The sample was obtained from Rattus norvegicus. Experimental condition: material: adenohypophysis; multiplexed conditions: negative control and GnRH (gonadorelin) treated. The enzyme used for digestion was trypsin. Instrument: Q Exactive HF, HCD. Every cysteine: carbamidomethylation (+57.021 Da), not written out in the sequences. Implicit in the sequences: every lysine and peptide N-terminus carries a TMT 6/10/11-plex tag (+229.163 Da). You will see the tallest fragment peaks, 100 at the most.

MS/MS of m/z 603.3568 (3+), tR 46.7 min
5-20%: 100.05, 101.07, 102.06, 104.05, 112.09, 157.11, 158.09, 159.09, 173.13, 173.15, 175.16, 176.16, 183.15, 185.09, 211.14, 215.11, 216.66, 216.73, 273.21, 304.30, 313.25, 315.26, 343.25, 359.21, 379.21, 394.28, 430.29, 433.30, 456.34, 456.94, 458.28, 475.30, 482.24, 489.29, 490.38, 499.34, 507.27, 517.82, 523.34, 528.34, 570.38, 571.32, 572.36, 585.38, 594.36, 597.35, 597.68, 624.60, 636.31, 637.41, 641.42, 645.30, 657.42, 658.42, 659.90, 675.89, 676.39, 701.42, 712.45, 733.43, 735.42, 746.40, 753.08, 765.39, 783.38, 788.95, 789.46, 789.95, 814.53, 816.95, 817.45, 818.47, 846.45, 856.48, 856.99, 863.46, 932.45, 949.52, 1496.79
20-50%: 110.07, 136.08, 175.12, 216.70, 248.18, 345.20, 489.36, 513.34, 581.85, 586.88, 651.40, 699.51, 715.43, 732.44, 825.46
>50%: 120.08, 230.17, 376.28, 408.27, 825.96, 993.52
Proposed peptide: DLKPIFEQFGR
How sure: 0.50
Also possible: DLKPLFEQFGR (0.50)
Precursor neutral mass: 1807.049 Da
What each peak is (best match): imm(Q) = 101.07, imm(E) = 102.06, imm(R-NH3) = 112.09, imm(F) = 120.08, y1-H2O = 157.11, y1-NH3 = 158.09, y1 = 175.12, y2-NH3 = 215.11, whole tag = 230.17, b1 = 345.20, y3 = 379.21, b3 2+ = 408.27, a2 = 430.29, b2 = 458.28, y4 = 507.27, b5 2+ = 513.34, b6 2+ = 586.88, parent-H2O 3+ = 597.35, parent-NH3 3+ = 597.68, y5 = 636.31, b7 2+ = 651.40, y9 2+ = 675.89, y9 2+ M+1 = 676.39, b8 2+ = 715.43, y10 2+ = 732.44, y6 = 783.38, b9 2+ = 788.95, b9 2+ M+1 = 789.46, y8 = 993.52